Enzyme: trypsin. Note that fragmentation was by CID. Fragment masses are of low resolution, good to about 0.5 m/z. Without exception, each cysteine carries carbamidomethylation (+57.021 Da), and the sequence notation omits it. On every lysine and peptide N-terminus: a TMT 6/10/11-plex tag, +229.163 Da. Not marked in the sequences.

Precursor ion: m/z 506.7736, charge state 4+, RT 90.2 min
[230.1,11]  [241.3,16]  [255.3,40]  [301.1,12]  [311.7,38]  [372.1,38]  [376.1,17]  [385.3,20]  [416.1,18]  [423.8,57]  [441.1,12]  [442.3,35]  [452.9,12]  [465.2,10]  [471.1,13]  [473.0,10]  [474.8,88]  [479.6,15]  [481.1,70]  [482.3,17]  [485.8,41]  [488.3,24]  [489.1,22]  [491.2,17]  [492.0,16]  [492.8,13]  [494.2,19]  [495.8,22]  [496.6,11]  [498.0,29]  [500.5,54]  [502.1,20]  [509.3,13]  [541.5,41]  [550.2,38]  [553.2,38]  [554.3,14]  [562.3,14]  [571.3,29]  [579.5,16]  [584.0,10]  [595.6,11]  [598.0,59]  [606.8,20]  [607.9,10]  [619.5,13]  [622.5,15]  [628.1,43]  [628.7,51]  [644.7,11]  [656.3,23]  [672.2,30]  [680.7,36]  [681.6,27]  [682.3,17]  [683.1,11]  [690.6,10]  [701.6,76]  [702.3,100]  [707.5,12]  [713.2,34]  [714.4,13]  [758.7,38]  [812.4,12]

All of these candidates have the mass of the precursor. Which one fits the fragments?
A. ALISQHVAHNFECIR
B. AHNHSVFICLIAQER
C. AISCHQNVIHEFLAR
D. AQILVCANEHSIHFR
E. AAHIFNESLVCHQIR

Best fit: E

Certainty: 0.99
Peak annotations: 255.3 (b(3) 2+) | 301.1 (b(1)) | 311.7 (b(4) 2+) | 372.1 (b(2)) | 385.3 (b(5) 2+) | 416.1 (y(3)) | 442.3 (b(6) 2+) | 481.1 (a(3)) | 491.2 (b(3)-H2O) | 509.3 (b(3)) | 550.2 (b(8) 2+) | 553.2 (y(4)) | 554.3 (y(4) isotope) | 571.3 (y(9) 2+) | 606.8 (b(9) 2+) | 628.7 (y(10) 2+) | 656.3 (b(10) 2+) | 702.3 (y(11) 2+) | 713.2 (y(5)) | 758.7 (y(12) 2+) | 812.4 (y(6))